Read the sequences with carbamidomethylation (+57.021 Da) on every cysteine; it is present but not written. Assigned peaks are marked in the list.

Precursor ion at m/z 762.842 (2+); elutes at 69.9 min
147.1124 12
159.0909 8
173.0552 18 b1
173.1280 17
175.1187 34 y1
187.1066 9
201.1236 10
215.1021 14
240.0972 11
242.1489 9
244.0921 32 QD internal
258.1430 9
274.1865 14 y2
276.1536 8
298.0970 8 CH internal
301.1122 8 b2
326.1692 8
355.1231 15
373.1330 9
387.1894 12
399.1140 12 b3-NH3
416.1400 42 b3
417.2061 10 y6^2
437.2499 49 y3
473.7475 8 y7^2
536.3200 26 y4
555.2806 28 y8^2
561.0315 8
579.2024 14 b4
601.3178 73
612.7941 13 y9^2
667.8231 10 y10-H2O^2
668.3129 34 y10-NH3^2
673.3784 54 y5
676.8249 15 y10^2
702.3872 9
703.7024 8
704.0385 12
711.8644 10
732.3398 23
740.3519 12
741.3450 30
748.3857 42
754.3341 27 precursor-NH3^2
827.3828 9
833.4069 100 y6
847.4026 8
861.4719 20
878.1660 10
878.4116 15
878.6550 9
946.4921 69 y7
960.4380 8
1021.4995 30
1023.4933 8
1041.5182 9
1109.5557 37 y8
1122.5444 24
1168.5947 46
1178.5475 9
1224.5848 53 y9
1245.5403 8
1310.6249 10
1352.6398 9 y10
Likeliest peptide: [+43.0058]-EQDYLCHVYVR [fairly high]
Modified residues: carbamylation on the N-terminus; Elemental formula: C66H97N19O21S; Share of listed intensity explained: 55%; Backbone bonds with an ion: 10 of 10; From protein: Synaptobrevin homolog YKT6 (YKT6, O15498); Location: 61-71; Species: Homo sapiens; Residues whose order the peaks leave open: none

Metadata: The biological source of the sample is Homo sapiens. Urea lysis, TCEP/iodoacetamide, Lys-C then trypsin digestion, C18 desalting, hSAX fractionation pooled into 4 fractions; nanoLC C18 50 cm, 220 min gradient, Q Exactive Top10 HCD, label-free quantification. Recorded for this sample: strain: NB4; material: cells; medium: RPMI-1640; method: label-free nanoLC-MS/MS, Q Exactive, Top10 HCD. The peptides come from proteins digested with trypsin. For these spectra the fragmentation method was HCD.